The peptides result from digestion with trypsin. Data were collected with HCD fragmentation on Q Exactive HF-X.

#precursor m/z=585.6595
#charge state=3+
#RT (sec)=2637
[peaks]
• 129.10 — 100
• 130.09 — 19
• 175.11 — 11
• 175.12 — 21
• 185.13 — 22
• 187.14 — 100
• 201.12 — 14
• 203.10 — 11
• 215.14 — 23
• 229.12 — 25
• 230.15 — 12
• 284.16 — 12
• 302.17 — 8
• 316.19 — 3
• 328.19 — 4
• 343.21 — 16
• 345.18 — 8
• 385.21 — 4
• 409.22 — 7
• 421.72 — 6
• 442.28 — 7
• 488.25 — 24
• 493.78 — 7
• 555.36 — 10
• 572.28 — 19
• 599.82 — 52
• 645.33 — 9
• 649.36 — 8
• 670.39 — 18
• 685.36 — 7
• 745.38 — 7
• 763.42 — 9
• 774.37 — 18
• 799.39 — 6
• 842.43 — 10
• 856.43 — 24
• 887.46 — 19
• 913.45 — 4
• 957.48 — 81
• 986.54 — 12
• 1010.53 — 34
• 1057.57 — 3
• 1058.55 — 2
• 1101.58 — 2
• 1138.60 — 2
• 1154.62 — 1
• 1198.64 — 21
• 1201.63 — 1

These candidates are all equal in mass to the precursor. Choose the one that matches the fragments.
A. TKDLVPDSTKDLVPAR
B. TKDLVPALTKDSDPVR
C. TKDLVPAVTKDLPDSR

A, TKDLVPDSTKDLVPAR.

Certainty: 99%
Assigned peaks: 175.12 is y1; 230.15 is b2; 328.19 is internal DLV; 343.21 is y3; 345.18 is b3; 385.21 is b7++; 442.28 is y4; 493.78 is y9++; 555.36 is y5; 599.82 is y11++; 649.36 is y12++; 670.39 is y6; 763.42 is y14++; 856.43 is b8; 957.48 is b9; 1101.58 is y10; 1198.64 is y11
Another precursor seems to contribute: LAVLEQNVER (2+), giving 185.13 is b2; 645.33 is y5; 774.37 is y6; 887.46 is y7; 1057.57 is y9